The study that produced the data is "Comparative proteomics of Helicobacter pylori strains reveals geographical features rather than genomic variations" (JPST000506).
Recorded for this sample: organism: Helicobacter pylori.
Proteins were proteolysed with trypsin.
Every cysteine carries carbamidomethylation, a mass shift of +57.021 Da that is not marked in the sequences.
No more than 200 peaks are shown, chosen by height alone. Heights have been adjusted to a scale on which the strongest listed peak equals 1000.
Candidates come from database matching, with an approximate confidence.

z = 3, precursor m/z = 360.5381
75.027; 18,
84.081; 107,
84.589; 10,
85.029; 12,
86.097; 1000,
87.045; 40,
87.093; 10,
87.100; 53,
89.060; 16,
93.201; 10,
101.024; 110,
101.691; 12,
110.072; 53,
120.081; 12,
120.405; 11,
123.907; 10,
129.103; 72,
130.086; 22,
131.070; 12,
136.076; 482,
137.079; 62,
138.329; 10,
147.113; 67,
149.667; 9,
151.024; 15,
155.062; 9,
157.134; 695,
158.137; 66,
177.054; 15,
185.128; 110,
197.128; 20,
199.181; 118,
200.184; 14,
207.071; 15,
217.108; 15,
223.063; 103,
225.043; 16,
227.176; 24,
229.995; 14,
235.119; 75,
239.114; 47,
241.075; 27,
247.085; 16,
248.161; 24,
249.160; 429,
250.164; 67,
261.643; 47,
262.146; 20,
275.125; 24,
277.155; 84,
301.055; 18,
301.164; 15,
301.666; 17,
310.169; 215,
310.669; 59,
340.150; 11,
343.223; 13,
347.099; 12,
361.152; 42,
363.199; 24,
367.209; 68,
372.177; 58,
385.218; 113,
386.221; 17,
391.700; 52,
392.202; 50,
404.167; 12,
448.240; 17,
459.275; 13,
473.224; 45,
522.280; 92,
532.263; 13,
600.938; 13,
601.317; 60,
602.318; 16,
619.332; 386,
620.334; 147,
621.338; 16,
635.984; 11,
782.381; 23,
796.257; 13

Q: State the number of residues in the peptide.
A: Its length is 9 residues.

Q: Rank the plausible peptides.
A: ALIYPHHTK
Estimated probability: 99%
Runners-up: n/a

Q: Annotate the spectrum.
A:
84.08,imm. K-NH3
86.10,imm. L/I
87.10,imm. L/I isotope
110.07,imm. H
129.10,y1-H2O
130.09,y1-NH3
136.08,imm. Y
137.08,imm. Y isotope
147.11,y1
157.13,a2
158.14,a2 isotope
185.13,b2
199.18,internal-LI-CO
200.18,internal-LI-CO isotope
227.18,internal-LI
235.12,internal-PH
239.11,internal-HT
248.16,y2
249.16,internal-IY-CO
250.16,internal-IY-CO isotope
261.64,y4++
262.15,y4++ isotope
275.13,internal-HH
277.16,internal-IY
301.16,y5-H2O++
310.17,y5++
310.67,y5++ isotope
367.21,y3-H2O
372.18,internal-PHH
385.22,y3
386.22,y3 isotope
391.70,y6++
392.20,y6++ isotope
448.24,y7++
473.22,internal-PHHT
522.28,y4
601.32,y5-H2O
602.32,y5-H2O isotope
619.33,y5
620.33,y5 isotope
621.34,y5 2nd isotope